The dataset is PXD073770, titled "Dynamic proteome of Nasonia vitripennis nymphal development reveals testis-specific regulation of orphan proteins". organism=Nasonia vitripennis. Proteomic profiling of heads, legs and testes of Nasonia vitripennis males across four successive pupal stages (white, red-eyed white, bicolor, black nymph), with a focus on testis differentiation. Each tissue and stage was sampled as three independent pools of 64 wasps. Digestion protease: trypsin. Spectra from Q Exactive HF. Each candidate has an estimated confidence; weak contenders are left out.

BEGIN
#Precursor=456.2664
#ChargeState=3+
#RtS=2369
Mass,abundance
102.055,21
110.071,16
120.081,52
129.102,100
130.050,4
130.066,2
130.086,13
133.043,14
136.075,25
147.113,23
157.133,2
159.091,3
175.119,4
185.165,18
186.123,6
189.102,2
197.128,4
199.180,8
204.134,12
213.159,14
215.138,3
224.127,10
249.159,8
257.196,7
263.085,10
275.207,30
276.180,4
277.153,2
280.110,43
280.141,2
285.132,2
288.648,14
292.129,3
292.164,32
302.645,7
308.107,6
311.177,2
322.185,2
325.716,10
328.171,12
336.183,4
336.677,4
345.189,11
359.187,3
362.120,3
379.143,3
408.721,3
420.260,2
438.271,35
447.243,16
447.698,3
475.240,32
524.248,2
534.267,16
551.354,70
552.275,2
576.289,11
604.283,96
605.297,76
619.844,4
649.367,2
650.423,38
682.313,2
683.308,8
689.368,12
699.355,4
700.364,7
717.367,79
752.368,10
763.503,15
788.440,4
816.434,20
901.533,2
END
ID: GRNFELVLYKK
Match probability: 99%
Mods: none; Theoretical neutral mass: 1365.7769 Da; Mass error: +0.4 ppm; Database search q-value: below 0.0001; From protein: CS domain-containing protein (100114871, A0A7M7QHC0); Position in protein: 77-87; Protein's organism: Nasonia vitripennis; Measured neutral mass: 1365.777 Da
Assigned peaks:
147.113 → y1
275.207 → y2
438.271 → y3
551.354 → y4
276.180 → y4²⁺
650.423 → y5
325.716 → y5²⁺
763.503 → y6
328.171 → b3
475.240 → b4
604.283 → b5
302.645 → b5²⁺
717.367 → b6
359.187 → b6²⁺
816.434 → b7
408.721 → b7²⁺
129.102 → y1-H2O
130.086 → y1-NH3
257.196 → y2-H2O
420.260 → y3-H2O
699.355 → b6-H2O
447.243 → a4
576.289 → a5
689.368 → a6
788.440 → a7
185.165 → internal LV-CO
213.159 → internal LV
249.159 → internal LY-CO
277.153 → internal LY
292.164 → internal YK
102.055 → immonium E
120.081 → immonium F
136.075 → immonium Y